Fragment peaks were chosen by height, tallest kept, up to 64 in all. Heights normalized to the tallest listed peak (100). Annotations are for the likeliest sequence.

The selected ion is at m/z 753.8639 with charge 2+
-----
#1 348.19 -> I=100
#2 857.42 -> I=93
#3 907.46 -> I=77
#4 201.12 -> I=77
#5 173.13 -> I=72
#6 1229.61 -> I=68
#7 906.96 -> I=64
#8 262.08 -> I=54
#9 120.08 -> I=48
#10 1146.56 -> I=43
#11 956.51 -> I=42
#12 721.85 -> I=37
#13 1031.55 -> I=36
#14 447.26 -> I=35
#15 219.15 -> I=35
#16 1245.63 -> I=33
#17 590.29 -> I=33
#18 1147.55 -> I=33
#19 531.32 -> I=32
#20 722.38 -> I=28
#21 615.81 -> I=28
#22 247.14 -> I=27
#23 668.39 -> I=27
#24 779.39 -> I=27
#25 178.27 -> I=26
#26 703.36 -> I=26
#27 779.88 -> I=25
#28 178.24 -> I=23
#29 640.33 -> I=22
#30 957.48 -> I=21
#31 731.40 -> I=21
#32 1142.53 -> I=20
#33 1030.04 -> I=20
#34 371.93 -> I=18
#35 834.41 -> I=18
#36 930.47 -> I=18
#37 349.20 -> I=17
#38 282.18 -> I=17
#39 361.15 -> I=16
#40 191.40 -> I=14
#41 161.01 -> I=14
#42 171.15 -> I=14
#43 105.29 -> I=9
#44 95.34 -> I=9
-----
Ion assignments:
ion	m/z
b2	262.08
y10	1146.56
y9	1031.55
y11	1245.63
y5	590.29
y6	703.36
b10-H2O	1142.53
b3	361.15
ID: NM[Oxidation]VDTNLLQDATR
Certainty: fairly confident
Other candidates: none
PTMs: oxidation on M2
Matched intensity: 17%
Bond coverage: 5 of 12
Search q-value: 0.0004
Observed mass: 1505.713 Da

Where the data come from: Yeast (Saccharomyces cerevisiae) strains expressing HA-tagged Tom40 or a Tom40-18 variant were compared with a pdr5-deletion strain carrying the empty p426-ADH vector, four replicates each. The design likely probes proteins associated with the mitochondrial outer membrane translocase Tom40. Sample details: organism: Saccharomyces cerevisiae. The peptides result from digestion with trypsin. The technique used to fragment the peptides was HCD.